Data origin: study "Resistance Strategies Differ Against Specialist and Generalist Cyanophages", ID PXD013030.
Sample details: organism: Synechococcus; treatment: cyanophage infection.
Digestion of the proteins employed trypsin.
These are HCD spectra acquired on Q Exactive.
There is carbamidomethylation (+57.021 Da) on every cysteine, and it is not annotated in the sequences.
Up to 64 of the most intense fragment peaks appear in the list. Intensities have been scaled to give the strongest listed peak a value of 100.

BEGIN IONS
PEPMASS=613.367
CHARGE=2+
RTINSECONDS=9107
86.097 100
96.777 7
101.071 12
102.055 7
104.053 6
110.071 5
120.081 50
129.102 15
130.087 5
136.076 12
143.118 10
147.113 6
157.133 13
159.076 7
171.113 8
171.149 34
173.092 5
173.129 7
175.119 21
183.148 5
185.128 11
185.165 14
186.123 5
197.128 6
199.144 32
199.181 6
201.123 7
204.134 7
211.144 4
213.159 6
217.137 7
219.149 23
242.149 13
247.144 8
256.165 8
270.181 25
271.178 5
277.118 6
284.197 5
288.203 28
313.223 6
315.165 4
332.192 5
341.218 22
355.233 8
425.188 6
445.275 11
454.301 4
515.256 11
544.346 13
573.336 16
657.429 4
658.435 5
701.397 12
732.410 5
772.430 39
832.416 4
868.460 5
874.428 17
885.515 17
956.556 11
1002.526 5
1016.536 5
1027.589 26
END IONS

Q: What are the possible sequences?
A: VVAAIAQGLDIR 99%

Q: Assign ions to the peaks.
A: 86.097 -> imm(L/I) | 772.430 -> y7 | 171.149 -> a2 | 199.144 -> b2 | 288.203 -> y2 | 1027.589 -> y10 | 270.181 -> b3 | 341.218 -> b4 | 175.119 -> y1 | 885.515 -> y8 | 573.336 -> y5 | 242.149 -> VAA internal | 157.133 -> AI-CO internal | 701.397 -> y6 | 101.071 -> imm(Q) | 956.556 -> y9 | 185.128 -> AI internal | 143.118 -> VA-CO internal | 171.113 -> VA internal | 256.165 -> AAI internal | 355.233 -> VAAI internal | 313.223 -> a4 | 271.178 -> y2-NH3 | 454.301 -> b5

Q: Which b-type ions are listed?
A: b2, b3, b4 and b5.